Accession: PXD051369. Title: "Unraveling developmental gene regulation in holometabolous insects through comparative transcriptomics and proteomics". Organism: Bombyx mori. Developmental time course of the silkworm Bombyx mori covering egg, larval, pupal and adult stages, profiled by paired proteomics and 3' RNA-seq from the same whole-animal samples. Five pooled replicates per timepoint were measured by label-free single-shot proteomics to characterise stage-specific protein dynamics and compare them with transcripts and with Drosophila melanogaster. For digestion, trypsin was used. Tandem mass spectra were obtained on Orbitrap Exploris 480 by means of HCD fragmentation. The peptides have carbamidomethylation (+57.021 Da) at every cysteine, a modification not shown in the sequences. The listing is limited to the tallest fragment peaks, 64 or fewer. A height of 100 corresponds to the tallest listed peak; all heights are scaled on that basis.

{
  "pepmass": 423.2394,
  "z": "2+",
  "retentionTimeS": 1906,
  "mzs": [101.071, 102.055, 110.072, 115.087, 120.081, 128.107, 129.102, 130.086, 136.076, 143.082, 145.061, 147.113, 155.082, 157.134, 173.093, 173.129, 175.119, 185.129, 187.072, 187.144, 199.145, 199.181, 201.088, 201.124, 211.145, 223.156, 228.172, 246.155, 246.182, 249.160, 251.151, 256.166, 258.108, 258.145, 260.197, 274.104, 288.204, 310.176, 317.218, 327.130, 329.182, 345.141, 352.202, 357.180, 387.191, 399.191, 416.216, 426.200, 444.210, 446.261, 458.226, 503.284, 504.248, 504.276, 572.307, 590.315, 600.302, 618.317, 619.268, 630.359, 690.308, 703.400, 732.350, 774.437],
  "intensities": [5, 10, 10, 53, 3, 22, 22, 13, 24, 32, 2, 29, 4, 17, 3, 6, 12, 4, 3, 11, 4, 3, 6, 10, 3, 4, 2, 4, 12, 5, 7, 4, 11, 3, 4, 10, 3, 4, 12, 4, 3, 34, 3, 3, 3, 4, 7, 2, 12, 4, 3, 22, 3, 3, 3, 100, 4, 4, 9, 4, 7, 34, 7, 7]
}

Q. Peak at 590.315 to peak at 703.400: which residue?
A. The spacing of 113.085 matches leucine or isoleucine (L/I), whose residue mass is 113.084.

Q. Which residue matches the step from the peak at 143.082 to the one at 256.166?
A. Peak-to-peak difference 113.084; matches leucine or isoleucine (L/I), residue mass 113.084.

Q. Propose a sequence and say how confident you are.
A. AAISGEAVK (0.99)

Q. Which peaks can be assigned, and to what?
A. {"102.055": "imm E", "115.087": "a(2)", "129.102": "y(1)-H2O", "130.086": "y(1)-NH3", "143.082": "b(2)", "145.061": "int(SG)", "147.113": "y(1)", "157.134": "int(AI-CO)", "173.093": "int(EA-CO)", "173.129": "int(IS-CO)", "185.129": "int(AI)", "187.072": "int(GE)", "201.088": "int(EA)", "201.124": "int(IS)", "228.172": "a(3)", "246.182": "y(2)", "256.166": "b(3)", "258.108": "int(GEA)", "258.145": "int(ISG)", "274.104": "int(SGE)", "317.218": "y(3)", "329.182": "int(AISG)", "345.141": "int(SGEA)", "352.202": "y(7) 2+", "357.180": "int(GEAV)", "387.191": "int(ISGE)", "446.261": "y(4)", "503.284": "y(5)", "572.307": "y(6)-H2O", "590.315": "y(6)", "600.302": "b(7)", "703.400": "y(7)", "774.437": "y(8)"}

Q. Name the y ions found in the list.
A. y1, y2, y3, y4, y5, y6, y7 and y8.

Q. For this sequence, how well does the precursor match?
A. A theoretical m/z of 423.2400 puts the error at -1.4 ppm.

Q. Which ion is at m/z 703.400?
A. The ion at m/z 703.400 is y(7), corresponding to the last 7 residues (ISGEAVK), charge 1+.